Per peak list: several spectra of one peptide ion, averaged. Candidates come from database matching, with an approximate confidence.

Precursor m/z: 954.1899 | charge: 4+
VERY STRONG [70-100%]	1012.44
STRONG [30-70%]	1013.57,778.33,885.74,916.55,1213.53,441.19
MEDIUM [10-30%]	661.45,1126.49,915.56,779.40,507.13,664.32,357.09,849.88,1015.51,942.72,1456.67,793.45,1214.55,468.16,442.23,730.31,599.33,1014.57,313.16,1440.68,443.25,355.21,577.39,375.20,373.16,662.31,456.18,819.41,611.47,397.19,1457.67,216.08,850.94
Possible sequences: {"N[Deamidated]GTTVQQWVSQAGAQDC[Carbamidomethyl]VLALENESNPHNLGGMMR": 0.99}
PTMs: deamidation on N1 and carbamidomethylation on C17
Elemental formula: C157H249N49O56S3
Bond coverage: 15 of 34
Source protein: Uncharacterized tRNA/rRNA methyltransferase YfiF (yfiF, P0AGJ5)
Location: 182-216
Species: Escherichia coli
Residues whose order the peaks leave open: N1-T4, V5-Q7, W8-V9, S10-G13, A14-C17, V18-L19, N23-E24, L30-R35
Assigned peaks: b(4)-H2O 357.09; b(4) 375.20; b(5)-H2O 456.18; y(18)(3+) 661.45; y(6) 664.32; b(7) 730.31; y(7) 778.33; y(7) 13C 779.40; y(14)(2+) 793.45; y(22)(3+) 819.41; y(15)(2+) 849.88; y(16)(2+) 885.74; y(8) 915.56; b(8) or b(17)(2+) 916.55; y(9) 1012.44; y(9) 13C 1013.57; b(9) 1015.51; y(10) 1126.49; y(11) 1213.53; y(11) 13C 1214.55; y(27)-H2O(2+) 1440.68; y(13) 1456.67; y(13) 13C 1457.67

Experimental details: Sample: Escherichia coli. Peptides were fragmented with HCD. MS2 resolution: low (0.5 m/z tolerance).